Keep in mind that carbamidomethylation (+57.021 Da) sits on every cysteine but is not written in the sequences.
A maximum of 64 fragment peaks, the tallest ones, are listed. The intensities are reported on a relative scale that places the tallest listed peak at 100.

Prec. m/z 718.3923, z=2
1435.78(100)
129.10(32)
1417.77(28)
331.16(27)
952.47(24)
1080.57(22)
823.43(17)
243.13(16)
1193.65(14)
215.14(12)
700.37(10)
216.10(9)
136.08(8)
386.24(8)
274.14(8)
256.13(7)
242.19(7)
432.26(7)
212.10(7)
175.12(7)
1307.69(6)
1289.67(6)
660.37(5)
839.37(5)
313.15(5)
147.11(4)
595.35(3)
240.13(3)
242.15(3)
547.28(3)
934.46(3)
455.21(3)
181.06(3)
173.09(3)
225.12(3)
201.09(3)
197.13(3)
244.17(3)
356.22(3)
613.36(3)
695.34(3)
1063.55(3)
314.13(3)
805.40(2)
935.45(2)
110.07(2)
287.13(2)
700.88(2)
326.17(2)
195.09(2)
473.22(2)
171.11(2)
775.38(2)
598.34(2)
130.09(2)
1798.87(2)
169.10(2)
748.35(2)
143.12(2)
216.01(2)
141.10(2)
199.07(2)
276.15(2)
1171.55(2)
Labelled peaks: y1 +K 147.11 | y2 +E 276.15 | y3 +R 432.26 | y4 +D 547.28 | y5 +I 660.37 | y6 +Y 823.43 | y7 +E 952.47 | y8 +K 1080.57 | y9 +L 1193.65 | b2 +EL 243.13 | b3 +L 356.22 | b5 +KE 613.36 | b10 1289.67 | y1-18 129.10 | y1-17 130.09 | y7-18 934.46 | y7-17 935.45 | y8-17 1063.55 | b2-18 225.12 | b5-18 595.35 | a2 215.14 | precursor 1435.78 | Imm-Y 136.08
Sequences that fit: {"ELLKEYIDREK": "99%"}
Mods: none
Molecular formula: C64H106N16O21
Calculated mass: 1434.7718 Da
Mass error: -1.3 ppm
Intensity explained: 60%
Cleavages seen: 9 of 10
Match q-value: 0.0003
Protein match: Uncharacterized protein (LOC100839581, I1GTI2)
Position in protein: 248-258
Taxon: Brachypodium distachyon
Measured neutral mass: 1434.770 Da

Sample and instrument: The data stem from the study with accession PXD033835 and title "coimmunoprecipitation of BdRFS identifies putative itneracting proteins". Sample source (organism): Brachypodium distachyon. Conditions of this sample: material: leaf; health: healthy; extract: co-immunoprecipitation eluate, in-gel trypsin digest. Digest: trypsin. What were the spectra measured on? Q Exactive HF. Where isotope peaks gave a fragment's charge, it was converted to its singly charged m/z.